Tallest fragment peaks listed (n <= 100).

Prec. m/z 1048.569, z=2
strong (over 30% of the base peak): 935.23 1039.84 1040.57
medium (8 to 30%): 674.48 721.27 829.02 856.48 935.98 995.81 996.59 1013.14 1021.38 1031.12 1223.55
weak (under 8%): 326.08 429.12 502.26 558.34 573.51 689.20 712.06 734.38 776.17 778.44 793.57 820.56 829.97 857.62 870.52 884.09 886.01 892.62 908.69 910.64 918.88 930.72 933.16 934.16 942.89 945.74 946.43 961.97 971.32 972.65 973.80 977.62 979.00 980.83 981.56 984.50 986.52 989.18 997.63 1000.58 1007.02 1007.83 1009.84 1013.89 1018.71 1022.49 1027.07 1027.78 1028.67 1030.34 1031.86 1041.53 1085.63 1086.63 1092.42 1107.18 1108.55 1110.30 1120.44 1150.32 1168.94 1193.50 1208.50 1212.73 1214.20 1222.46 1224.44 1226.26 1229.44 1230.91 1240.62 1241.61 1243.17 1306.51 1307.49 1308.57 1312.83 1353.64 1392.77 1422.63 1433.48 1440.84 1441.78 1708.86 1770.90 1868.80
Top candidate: QVPDTN[Deamidated]EVKLDPVTGTLIR (confidence 0.90)
Elemental formula: C91H154N24O32
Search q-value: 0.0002
Neutral mass: 2095.123 Da
Ions assigned:
mz,ion
502.26,y4
856.48,y8
1212.73,y11
1440.84,y13
721.27,y13(2+)
778.44,y14(2+)
829.02,y15(2+)
935.23,y17(2+)
1240.62,b11
1108.55,b10-17
1222.46,b11-18
1223.55,b11-17
1039.84,precursor-18(2+)
857.62,y8 M+1
1224.44,b11-17 M+1
1441.78,y13 M+1

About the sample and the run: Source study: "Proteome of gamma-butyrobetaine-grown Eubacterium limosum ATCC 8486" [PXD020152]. Origin (species): Eubacterium limosum. Proteome of Eubacterium limosum grown on gamma-butyrobetaine to identify enzymes for its demethylation. Four biological replicate cultures were analyzed; comparison to lactate-grown cells comes from earlier datasets. Proteolysis was carried out with trypsin. Acquisition was done on Orbitrap Fusion. MS2 resolution: low (0.5 m/z tolerance).